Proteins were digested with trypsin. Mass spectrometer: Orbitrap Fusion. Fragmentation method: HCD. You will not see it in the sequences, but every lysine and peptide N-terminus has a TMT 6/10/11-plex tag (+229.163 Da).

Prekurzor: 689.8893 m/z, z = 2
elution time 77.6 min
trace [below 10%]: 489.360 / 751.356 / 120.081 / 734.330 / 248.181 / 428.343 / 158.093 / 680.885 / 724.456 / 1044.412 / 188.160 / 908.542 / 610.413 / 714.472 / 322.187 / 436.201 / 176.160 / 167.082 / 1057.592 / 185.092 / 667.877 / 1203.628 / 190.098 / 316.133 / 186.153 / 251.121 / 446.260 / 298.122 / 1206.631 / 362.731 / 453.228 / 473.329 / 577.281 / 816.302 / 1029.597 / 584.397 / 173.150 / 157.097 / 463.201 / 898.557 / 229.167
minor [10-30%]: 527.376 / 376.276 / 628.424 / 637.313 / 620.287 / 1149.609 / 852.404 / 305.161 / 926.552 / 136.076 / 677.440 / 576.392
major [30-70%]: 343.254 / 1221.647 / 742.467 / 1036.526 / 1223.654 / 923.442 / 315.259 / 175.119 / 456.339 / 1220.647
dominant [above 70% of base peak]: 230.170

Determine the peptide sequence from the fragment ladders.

With m/z 689.8893 and charge 2+, the precursor has a neutral mass of 1377.764 Da.

y ladder from the C-terminus, baseline water + proton = 19.018:
y1 175.119: +156.101 = R
y2 322.187: +147.068 = F
y3 453.228: +131.041 = M
y5 637.313: +184.085 = a gap that could be P + S
y6 751.356: +114.043 = N
y7 852.404: +101.048 = T
y8 923.442: +71.038 = A
y9 1036.526: +113.084 = L/I
From the last y ion to the whole peptide (MH+): 342.25 = L/I with the terminal +229.16

b series (read from the N-terminus; start 1.007, a proton):
b1 343.254: +342.247 = L/I with the terminal +229.16
b2 456.339: +113.085 = L/I
b3 527.376: +71.037 = A
b4 628.424: +101.048 = T
b5 742.467: +114.043 = N
b7 926.552: +184.085 = a gap that could be P + S
b8 1057.592: +131.040 = M
Delta mass, final b ion to full peptide (MH+ minus water): 303.17 = a gap that could be F + R

These steps get as far as LLATN<184.085>MFR, leaving the gaps open. Mass does not tell L from I, so L stands for either.

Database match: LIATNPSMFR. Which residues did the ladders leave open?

PS accounts for the 184.085 gap (calc. 184.085).
The whole peptide comes to 1377.764 Da, against 1377.764 measured.

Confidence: confident
Fragment assignments: 120.081 [F immonium], 157.097 [int PS-CO], 158.093 [y1-NH3], 167.082 [int PS-H2O], 175.119 [y1], 185.092 [int PS], 230.170 [whole tag], 298.122 [int PSM-H2O], 305.161 [y2-NH3], 315.259 [a1], 316.133 [int PSM], 322.187 [y2], 343.254 [b1], 428.343 [a2], 436.201 [y3-NH3], 453.228 [y3], 456.339 [b2], 463.201 [int PSMF], 527.376 [b3], 610.413 [b4-H2O], 620.287 [y5-NH3], 628.424 [b4], 637.313 [y5], 680.885 [precursor-H2O^2], 714.472 [a5], 724.456 [b5-H2O], 734.330 [y6-NH3], 742.467 [b5], 751.356 [y6], 852.404 [y7], 898.557 [a7], 908.542 [b7-H2O], 923.442 [y8], 926.552 [b7], 1029.597 [a8], 1036.526 [y9], 1057.592 [b8]